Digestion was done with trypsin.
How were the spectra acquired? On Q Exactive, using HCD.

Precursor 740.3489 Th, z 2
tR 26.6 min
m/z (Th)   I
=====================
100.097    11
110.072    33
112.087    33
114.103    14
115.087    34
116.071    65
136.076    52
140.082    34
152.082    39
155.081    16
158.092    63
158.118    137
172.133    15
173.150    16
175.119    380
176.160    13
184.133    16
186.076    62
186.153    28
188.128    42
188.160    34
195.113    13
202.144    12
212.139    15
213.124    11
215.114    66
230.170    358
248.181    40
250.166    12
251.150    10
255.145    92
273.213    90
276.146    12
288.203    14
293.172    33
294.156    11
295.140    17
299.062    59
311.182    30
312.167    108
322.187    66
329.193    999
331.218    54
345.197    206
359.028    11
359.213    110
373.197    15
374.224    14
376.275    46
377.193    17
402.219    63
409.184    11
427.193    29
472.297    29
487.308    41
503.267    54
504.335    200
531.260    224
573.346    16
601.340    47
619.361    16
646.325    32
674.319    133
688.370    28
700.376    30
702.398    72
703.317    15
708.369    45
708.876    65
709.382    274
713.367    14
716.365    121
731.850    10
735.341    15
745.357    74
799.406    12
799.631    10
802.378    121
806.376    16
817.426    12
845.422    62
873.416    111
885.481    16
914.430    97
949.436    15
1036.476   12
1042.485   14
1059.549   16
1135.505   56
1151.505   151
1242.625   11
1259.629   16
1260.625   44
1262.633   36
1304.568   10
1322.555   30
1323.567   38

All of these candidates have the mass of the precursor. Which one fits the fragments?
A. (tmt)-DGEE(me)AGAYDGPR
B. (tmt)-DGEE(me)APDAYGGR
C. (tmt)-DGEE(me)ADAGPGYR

The answer is A.

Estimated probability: 90%
Ion assignments:
112.087	R-NH3 immonium
136.076	Y immonium
155.081	internal-GP
158.092	y1-NH3
175.119	y1
230.170	tag ion
255.145	y2-NH3
311.182	y3-H2O
312.167	y3-NH3
329.193	y3
345.197	b1
374.224	a2
402.219	b2
427.193	y4-NH3
503.267	a3
531.260	b3
646.325	a4
674.319	b4
735.341	y7
745.357	b5
802.378	b6
806.376	y8
845.422	a7
873.416	b7
949.436	y9
1036.476	b8
1135.505	y11
1151.505	b9